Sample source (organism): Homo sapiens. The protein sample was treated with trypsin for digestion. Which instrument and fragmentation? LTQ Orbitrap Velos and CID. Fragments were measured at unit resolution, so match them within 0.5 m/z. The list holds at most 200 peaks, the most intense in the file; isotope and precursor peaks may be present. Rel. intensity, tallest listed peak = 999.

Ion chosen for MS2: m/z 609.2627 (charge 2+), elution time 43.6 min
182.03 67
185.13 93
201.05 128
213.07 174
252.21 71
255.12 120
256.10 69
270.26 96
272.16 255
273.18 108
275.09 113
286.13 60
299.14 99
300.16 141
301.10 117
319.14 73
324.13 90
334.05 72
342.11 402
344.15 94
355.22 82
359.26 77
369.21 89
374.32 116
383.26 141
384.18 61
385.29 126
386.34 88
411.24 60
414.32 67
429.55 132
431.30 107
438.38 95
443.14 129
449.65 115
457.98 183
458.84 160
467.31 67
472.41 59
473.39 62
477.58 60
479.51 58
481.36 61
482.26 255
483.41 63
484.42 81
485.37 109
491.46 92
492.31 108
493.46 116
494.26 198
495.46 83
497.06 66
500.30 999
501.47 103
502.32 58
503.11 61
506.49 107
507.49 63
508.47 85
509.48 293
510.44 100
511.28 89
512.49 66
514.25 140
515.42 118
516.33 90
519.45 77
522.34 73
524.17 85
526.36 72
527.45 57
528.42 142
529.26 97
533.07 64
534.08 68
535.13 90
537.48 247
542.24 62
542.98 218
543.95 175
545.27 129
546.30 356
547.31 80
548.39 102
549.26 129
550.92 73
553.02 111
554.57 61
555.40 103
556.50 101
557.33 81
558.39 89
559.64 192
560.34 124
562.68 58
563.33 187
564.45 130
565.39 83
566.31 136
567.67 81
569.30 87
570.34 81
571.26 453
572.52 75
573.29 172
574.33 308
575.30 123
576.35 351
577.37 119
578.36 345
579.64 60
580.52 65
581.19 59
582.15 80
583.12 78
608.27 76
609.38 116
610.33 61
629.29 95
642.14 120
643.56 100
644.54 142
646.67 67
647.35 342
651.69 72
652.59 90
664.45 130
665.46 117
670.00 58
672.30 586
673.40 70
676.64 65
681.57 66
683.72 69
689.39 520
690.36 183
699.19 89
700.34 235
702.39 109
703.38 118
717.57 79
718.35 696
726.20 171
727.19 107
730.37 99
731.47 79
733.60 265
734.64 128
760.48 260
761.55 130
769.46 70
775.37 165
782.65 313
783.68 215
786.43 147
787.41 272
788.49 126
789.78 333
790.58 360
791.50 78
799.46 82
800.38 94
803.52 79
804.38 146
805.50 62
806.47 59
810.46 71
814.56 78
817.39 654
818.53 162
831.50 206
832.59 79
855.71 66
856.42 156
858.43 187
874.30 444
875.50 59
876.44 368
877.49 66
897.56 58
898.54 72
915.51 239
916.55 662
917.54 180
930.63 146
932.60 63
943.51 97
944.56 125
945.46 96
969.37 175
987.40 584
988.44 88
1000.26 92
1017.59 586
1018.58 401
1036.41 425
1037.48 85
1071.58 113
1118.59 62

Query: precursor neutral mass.
In daltons, 1216.511, from (m/z − 1.00728) × 2.

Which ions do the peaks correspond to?
182.03: y1
342.11: y2
443.14: y3
500.30: y4
571.26: y5
672.30: y6
787.41: y7
874.30: y8
344.15: b3
431.30: b4
546.30: b5
647.35: b6
718.35: b7
775.37: b8
876.44: b9
1036.41: b10
324.13: y2-H2O
629.29: b6-H2O
700.34: b7-H2O
858.43: b9-H2O
185.13: a2
501.47: y4 isotope
547.31: b5 isotope
673.40: y6 isotope
788.49: y7 isotope
877.49: b9 isotope
1037.48: b10 isotope

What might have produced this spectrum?
1) LVMSDTAGTC(cam)Y - 99%

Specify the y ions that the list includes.
y1, y2, y3, y4, y5, y6, y7 and y8.

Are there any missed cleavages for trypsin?
Zero.

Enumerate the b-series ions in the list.
b3, b4, b5, b6, b7, b8, b9 and b10.

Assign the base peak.
The signal at m/z 500.30 is annotated y4: the last 4 residues (GTCY), charge 1+.